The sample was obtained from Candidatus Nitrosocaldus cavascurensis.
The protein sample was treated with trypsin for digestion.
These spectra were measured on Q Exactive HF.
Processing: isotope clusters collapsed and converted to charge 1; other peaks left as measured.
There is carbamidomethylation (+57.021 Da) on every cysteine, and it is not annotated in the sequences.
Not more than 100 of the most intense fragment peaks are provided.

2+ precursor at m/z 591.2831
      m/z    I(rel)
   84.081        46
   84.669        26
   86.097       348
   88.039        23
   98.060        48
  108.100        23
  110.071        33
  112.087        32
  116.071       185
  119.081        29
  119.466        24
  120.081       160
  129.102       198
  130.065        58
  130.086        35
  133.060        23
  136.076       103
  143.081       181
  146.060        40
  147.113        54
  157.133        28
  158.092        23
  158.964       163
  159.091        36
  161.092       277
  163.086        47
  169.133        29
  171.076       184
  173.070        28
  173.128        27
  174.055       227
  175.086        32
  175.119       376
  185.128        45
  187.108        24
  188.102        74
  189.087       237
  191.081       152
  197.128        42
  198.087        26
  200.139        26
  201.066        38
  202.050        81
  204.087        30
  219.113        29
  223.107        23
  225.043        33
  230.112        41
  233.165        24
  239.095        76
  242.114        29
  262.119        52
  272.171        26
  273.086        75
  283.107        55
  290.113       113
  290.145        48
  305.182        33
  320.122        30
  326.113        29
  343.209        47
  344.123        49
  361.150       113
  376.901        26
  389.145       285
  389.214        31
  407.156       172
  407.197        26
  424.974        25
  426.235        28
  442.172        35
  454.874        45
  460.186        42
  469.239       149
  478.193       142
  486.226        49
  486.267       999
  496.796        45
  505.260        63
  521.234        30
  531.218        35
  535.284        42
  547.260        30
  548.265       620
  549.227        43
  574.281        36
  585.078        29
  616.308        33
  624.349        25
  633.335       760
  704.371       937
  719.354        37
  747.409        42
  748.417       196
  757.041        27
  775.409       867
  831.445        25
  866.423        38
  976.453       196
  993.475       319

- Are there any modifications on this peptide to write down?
  Yes, the peptide has dioxidation on W3.

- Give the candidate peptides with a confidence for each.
    STW[Dioxidation]AAFPVDR (probable)

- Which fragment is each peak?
  88.039 (immonium D), 112.087 (immonium R-NH3), 120.081 (immonium F), 143.081 (internal-AA), 158.092 (y1-NH3), 159.091 (immonium W), 161.092 (a2), 169.133 (internal-PV-CO), 171.076 (b2-H2O), 175.119 (y1), 189.087 (b2), 197.128 (internal-PV), 219.113 (internal-AF), 262.119 (internal-W[Dioxidation]A-CO), 290.113 (internal-W[Dioxidation]A), 290.145 (y2), 320.122 (internal-TW[Dioxidation]), 361.150 (internal-W[Dioxidation]AA), 389.145 (b3-H2O), 389.214 (y3), 407.156 (b3), 460.186 (b4-H2O), 469.239 (y4-NH3), 478.193 (b4), 486.267 (y4), 521.234 (a5), 531.218 (b5-H2O), 549.227 (b5), 616.308 (y5-NH3), 633.335 (y5), 704.371 (y6), 775.409 (y7), 976.453 (y8-NH3), 993.475 (y8)

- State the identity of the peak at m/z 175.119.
  Ion y1 is the peak at m/z 175.119: the last residue (R), charge 1+.

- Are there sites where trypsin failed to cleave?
  None.

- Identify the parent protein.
  Uncharacterized protein (NCAV_0122, A0A2K5ANV6), residues 475 to 484.

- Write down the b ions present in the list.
  b2, b3, b4 and b5.